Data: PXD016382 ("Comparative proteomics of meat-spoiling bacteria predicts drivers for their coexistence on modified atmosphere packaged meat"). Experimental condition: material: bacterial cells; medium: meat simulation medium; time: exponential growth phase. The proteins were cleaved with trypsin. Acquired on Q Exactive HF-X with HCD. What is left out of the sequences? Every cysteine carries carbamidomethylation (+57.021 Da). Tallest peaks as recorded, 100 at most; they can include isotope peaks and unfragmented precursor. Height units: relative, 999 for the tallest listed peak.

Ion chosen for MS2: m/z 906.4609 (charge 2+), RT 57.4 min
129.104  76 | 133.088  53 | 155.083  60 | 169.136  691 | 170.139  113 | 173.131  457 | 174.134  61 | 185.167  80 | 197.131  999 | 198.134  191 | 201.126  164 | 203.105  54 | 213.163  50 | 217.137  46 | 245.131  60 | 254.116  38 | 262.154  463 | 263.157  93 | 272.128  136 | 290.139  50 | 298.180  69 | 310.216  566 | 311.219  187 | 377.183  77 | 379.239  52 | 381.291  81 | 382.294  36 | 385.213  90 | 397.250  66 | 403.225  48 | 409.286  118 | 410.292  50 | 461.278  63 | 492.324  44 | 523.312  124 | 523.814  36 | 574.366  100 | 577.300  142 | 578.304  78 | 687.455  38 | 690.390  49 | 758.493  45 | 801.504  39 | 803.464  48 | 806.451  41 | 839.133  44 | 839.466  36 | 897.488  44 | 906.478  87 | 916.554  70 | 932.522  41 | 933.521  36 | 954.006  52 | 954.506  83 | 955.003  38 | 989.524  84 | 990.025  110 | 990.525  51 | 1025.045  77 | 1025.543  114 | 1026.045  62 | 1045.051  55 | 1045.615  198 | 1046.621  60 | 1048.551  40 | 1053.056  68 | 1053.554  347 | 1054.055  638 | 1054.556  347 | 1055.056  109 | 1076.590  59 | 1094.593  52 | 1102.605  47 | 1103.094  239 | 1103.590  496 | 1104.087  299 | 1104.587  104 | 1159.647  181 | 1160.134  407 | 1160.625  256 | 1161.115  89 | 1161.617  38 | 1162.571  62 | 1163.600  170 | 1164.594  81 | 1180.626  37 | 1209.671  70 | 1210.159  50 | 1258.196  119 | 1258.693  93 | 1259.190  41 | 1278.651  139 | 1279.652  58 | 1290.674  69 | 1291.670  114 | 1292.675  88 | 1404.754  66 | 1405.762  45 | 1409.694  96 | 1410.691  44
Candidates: {"TTSLMDSCSAAILNSLK": 0.90}
Molecular formula: C74H130N20O28S2 | Calculated monoisotopic mass: 1810.8805 Da | Error: +14.8 ppm | Intensity explained: 9% | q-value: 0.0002 | Taxon: Carnobacterium maltaromaticum | Neutral mass: 1810.907 Da
Peaks accounted for:
mz,ion
461.28,y4
574.37,y5
687.46,y6
758.49,y7
916.55,y9
1076.59,y10
1278.65,y12
1409.69,y13
203.11,b2
290.14,b3
403.23,b4
129.10,y1-H2O
272.13,b3-H2O
385.21,b4-H2O
1279.65,y12 isotope
1410.69,y13 isotope